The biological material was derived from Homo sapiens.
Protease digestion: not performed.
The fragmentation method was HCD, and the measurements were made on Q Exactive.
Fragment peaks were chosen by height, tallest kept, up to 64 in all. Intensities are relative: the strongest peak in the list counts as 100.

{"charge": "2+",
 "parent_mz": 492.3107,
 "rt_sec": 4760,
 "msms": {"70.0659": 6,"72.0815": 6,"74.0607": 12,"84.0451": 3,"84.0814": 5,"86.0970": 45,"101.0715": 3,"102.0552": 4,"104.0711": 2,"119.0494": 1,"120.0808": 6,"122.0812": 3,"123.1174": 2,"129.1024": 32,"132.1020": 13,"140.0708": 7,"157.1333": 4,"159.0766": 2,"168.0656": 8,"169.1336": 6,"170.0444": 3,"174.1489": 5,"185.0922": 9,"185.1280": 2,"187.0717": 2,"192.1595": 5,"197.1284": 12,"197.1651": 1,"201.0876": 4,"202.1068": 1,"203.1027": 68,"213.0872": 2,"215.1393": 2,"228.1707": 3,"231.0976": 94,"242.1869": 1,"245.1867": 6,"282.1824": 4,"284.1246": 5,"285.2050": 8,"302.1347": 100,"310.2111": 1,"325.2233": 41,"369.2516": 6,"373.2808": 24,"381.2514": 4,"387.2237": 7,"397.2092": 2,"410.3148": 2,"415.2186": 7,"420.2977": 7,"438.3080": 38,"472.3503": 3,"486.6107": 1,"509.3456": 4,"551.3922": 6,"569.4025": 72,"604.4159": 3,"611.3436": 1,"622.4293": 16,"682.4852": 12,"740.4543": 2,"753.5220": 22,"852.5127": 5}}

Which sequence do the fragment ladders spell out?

A neutral mass of 982.607 Da follows from the precursor at m/z 492.3107 with charge 2+.

y series | from C-terminus | start H2O + H+ (19.018):
y1 132.1020: +113.0842 = L/I
y2 245.1867: +113.0847 = L/I
y3 373.2808: +128.0941 = K
y4 472.3503: +99.0695 = V
y5 569.4025: +97.0522 = P
y6 682.4852: +113.0827 = L/I
y7 753.5220: +71.0368 = A
Last y -> MH+ (whole peptide): 230.09 = possibly E + T, or M + V

With a proton (1.007) as the starting point, the b ladder from the N-terminus reads:
b2 231.0976: +230.0903 = possibly E + T, or M + V
b3 302.1347: +71.0371 = A
b4 415.2186: +113.0839 = L/I
b6 611.3436: +196.1250 = possibly P + V
b8 852.5127: +241.1691 = possibly K + L/I
From the last b ion to the whole peptide (MH+, less water): 113.09 = L/I

The steps fix (230.0903 Da)ALPVKLL, where a mass stands for residues that they leave open. L stands for leucine or isoleucine, which have the same mass.

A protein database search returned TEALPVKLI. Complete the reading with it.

TE accounts for the 230.0903 gap (calc. 230.090).
Its calculated mass is 982.606 Da, and the precursor gives 982.607.

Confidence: 0.99
Peak assignments: b3 302.1347, b2 231.0976, y5 569.4025, a2 203.1027, L/I immonium 86.0970, PVK internal 325.2233, LPVK internal 438.3080, y3 373.2808, y7 753.5220, y1 132.1020, y6 682.4852, PV internal 197.1284, a1 74.0607, y5²⁺ 285.2050, b4 415.2186, a4 387.2237, y2 245.1867, P immonium 70.0659, PV-CO internal 169.1336, V immonium 72.0815, K-NH3 immonium 84.0814, b3-H2O 284.1246, b8 852.5127, ALPV internal 381.2514, EA internal 201.0876, AL-CO internal 157.1333, E immonium 102.0552, ALP internal 282.1824, VK internal 228.1707, E-H2O immonium 84.0451, y4 472.3503, AL internal 185.1280, b4-H2O 397.2092, b2-H2O 213.0872, KL internal 242.1869, LPV internal 310.2111, b6 611.3436